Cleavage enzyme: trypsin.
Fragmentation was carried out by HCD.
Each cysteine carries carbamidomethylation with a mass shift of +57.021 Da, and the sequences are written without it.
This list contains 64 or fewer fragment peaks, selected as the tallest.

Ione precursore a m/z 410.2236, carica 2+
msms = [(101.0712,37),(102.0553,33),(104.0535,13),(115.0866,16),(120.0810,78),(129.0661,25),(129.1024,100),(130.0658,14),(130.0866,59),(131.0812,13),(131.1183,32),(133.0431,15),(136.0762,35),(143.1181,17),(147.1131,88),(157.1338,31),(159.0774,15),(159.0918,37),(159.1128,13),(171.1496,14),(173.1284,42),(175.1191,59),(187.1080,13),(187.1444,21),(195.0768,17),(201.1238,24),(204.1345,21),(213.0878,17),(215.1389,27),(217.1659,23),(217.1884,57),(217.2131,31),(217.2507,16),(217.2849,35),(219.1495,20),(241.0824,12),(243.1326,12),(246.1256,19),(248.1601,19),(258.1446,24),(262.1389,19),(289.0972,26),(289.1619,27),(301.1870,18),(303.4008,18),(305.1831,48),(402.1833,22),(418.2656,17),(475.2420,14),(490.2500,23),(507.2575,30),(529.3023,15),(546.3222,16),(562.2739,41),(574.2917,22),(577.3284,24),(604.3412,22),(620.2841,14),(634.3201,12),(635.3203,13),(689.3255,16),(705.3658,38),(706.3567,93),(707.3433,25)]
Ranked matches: {"ICQITGK": "possible, 50%", "LCQLTGK": "possible, 50%"}
Observed mass: 818.433 Da
Peak assignments (top candidate): 147.11 y1; 204.13 y2; 305.18 y3; 418.27 y4; 546.32 y5; 706.36 y6; 402.18 b3; 129.10 y1-H2O; 130.09 y1-NH3; 187.11 y2-NH3; 201.12 y4-NH3++; 529.30 y5-NH3; 689.33 y6-NH3; 246.13 a2; 101.07 imm. Q; 133.04 imm. C(cam)